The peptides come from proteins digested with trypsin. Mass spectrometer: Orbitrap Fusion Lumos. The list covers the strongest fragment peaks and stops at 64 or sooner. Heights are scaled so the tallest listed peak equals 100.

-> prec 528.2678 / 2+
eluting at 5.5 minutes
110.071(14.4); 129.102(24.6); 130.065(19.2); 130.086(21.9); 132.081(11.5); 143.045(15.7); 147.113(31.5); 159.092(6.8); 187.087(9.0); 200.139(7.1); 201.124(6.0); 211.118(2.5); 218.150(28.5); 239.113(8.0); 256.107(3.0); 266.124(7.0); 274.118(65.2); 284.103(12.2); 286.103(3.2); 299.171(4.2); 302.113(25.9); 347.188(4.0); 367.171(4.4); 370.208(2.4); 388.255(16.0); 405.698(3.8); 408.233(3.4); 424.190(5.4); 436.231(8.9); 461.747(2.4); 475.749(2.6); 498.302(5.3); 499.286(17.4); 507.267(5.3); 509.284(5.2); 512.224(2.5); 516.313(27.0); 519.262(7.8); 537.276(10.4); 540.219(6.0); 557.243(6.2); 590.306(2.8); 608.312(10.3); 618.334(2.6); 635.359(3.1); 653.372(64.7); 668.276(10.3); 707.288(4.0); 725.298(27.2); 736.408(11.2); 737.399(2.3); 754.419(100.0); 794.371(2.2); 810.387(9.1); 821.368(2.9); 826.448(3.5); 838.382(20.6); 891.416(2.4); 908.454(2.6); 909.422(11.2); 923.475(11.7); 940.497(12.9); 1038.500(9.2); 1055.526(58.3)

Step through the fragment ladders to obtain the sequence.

The neutral mass of the precursor (m/z 528.2678, 2+) is 1054.521 Da.

y ladder, starting at 19.018 for water plus a proton, read from the C-terminus:
y1 147.113: +128.095 = K
y2 218.150: +71.037 = A
y4 388.255: +170.105 = possibly A + V, or G + L/I
y5 516.313: +128.058 = Q
y6 653.372: +137.059 = H
y7 754.419: +101.047 = T
y8 940.497: +186.078 = W
Subtract the last y ion from the whole peptide (MH+): 115.03 = D

The b-ion series, read from the N-terminus, with a start of 1.007 (one proton):
b2 302.113: +301.106 = possibly D + W
b4 540.219: +238.106 = possibly H + T
b5 668.276: +128.057 = Q
b6 725.298: +57.022 = G
b7 838.382: +113.084 = L/I
b8 909.422: +71.040 = A
From the last b ion up to MH+ less water: 128.10 = K

DWTHQGIAK matches; calculated mass 1054.520 Da. Telling L from I takes more than these masses.

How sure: very high
Explained peaks:
110.07: imm H
129.10: y1-H2O
130.09: y1-NH3
147.11: y1
159.09: imm W
200.14: y2-H2O
201.12: y2-NH3
211.12: internal TH-CO
218.15: y2
239.11: internal TH
266.12: internal HQ
274.12: a2
284.10: b2-H2O
299.17: internal QGI
302.11: b2
367.17: internal THQ
370.21: internal QGIA
388.26: y4
424.19: internal THQG
436.23: internal HQGI
461.75: y8-H2O^2
499.29: y5-NH3
512.22: a4
516.31: y5
519.26: precursor-H2O^2
540.22: b4
653.37: y6
668.28: b5
707.29: b6-H2O
725.30: b6
736.41: y7-H2O
737.40: y7-NH3
754.42: y7
810.39: a7
838.38: b7
891.42: b8-H2O
909.42: b8
923.48: y8-NH3
940.50: y8
1055.53: precursor